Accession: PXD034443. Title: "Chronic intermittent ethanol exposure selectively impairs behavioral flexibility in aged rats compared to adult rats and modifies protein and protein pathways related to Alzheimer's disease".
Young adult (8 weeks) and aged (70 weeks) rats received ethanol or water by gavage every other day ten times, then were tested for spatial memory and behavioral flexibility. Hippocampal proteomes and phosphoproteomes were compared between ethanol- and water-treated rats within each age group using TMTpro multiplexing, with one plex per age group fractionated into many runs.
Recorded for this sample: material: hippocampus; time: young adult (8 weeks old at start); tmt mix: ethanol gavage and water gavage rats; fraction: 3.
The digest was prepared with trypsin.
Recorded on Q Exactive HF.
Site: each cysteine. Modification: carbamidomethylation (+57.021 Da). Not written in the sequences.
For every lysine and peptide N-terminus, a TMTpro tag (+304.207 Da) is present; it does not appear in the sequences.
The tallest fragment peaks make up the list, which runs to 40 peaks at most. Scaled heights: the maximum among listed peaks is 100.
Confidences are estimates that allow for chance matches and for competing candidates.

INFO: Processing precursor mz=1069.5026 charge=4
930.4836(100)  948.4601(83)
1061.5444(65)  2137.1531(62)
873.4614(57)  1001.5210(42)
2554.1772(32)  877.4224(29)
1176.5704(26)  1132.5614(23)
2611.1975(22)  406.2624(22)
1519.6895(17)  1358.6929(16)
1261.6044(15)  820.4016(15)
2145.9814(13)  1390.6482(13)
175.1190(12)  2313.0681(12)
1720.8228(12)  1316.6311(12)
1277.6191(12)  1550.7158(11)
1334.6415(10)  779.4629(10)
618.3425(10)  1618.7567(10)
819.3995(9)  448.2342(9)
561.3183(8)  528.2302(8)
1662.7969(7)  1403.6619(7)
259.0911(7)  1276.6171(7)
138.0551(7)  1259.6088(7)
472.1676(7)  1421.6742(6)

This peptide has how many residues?
Residue count: 39.

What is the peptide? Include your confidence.
TPDSDGAIDTGSELGPGSPAPTAEEVEEEMAGPSQLCIR 0.99

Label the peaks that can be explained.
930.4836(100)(y8+)  948.4601(83)(b7+)
1061.5444(65)(b8+)  2137.1531(62)(unassigned)
873.4614(57)(y7+)  1001.5210(42)(y9+)
2554.1772(32)(unassigned)  877.4224(29)(b6+)
1176.5704(26)(b9+)  1132.5614(23)(y10+)
2611.1975(22)(unassigned)  406.2624(22)(b1+)
1519.6895(17)(y13+)  1358.6929(16)(unassigned)
1261.6044(15)(y11+)  820.4016(15)(b5+)
2145.9814(13)(y19+)  1390.6482(13)(y12+)
175.1190(12)(y1+)  2313.0681(12)(unassigned)
1720.8228(12)(b15+)  1316.6311(12)(b11-H2O+)
1277.6191(12)(b10+)  1550.7158(11)(b13+)
1334.6415(10)(b11+)  779.4629(10)(unassigned)
618.3425(10)(b3+)  1618.7567(10)(y14+)
819.3995(9)(unassigned)  448.2342(9)(y3+)
561.3183(8)(y4+)  528.2302(8)(internal PTAEE)
1662.7969(7)(unassigned)  1403.6619(7)(b12-H2O+)
259.0911(7)(internal EE)  1276.6171(7)(unassigned)
138.0551(7)(unassigned)  1259.6088(7)(b10-H2O+)
472.1676(7)(internal PDSDG)  1421.6742(6)(b12+)